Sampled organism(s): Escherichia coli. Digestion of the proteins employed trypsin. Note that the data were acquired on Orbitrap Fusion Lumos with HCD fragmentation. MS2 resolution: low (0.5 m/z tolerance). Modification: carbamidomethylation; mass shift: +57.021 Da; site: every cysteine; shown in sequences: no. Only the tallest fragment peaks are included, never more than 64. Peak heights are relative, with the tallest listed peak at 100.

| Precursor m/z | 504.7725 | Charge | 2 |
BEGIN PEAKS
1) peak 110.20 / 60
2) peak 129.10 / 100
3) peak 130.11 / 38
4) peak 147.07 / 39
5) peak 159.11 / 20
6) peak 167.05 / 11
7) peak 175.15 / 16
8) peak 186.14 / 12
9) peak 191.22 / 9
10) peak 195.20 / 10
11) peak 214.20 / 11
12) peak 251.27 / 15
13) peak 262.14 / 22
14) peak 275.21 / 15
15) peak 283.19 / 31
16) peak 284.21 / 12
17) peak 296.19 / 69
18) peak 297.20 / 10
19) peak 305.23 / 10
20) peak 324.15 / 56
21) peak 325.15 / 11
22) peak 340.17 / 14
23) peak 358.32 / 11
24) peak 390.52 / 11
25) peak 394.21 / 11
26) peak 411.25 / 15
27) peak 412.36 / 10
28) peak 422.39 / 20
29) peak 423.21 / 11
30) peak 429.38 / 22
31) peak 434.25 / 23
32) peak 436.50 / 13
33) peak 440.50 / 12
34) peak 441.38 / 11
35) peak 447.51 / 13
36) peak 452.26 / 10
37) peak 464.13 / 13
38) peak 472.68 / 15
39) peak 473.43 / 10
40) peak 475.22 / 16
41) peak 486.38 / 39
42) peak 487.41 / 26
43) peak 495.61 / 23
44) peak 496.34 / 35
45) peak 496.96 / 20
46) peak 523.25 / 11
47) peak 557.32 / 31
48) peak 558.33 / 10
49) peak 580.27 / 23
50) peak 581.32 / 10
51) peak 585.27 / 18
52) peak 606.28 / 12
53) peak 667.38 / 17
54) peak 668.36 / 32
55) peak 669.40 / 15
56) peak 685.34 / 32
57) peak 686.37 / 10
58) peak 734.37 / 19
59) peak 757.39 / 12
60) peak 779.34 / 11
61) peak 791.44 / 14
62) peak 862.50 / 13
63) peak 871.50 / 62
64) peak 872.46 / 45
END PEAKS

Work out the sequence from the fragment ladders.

The precursor appears at m/z 504.7725 with charge 2+; its neutral mass is 1007.530 Da.

In the y series, reading runs from the C-terminus and begins at water plus a proton (19.018):
y1 147.07: +128.05 = K/Q
y2 275.21: +128.14 = K/Q
y4 429.38: +154.17 = a gap consistent with G + P
y5 486.38: +57.00 = G
y6 557.32: +70.94 = A
y7 685.34: +128.02 = K/Q
y8 871.50: +186.16 = W
Going from the last y ion to the whole peptide (MH+): 137.04 = H

b series, read from the N-terminus, beginning at a proton (1.007):
b2 324.15: +323.14 = a gap consistent with C(+57.02) + Y, or H + W
b3 452.26: +128.11 = K/Q
b4 523.25: +70.99 = A
b5 580.27: +57.02 = G
b7 734.37: +154.10 = a gap consistent with G + P
b8 862.50: +128.13 = K/Q
Step from the last b ion to MH+ less water: 128.03 = K/Q

Reading, N- to C-terminus: HW(K/Q)AG[154.10 Da](K/Q)(K/Q) (unresolved stretches are given as masses).

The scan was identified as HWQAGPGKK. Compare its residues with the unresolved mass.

- PG: calculated 154.074, observed 154.10
Peptide mass: 1007.530 Da (calculated).

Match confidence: 99%
Matched peaks: y1-H2O at 129.10; y1 at 147.07; Imm-W at 159.11; y2 at 275.21; a2 at 296.19; b2 at 324.15; y4 at 429.38; b3-H2O at 434.25; b3 at 452.26; y5 at 486.38; b4 at 523.25; y6 at 557.32; y6 isotope at 558.33; b5 at 580.27; b5 isotope at 581.32; y7 at 685.34; y7 isotope at 686.37; b7 at 734.37; b8 at 862.50; y8 at 871.50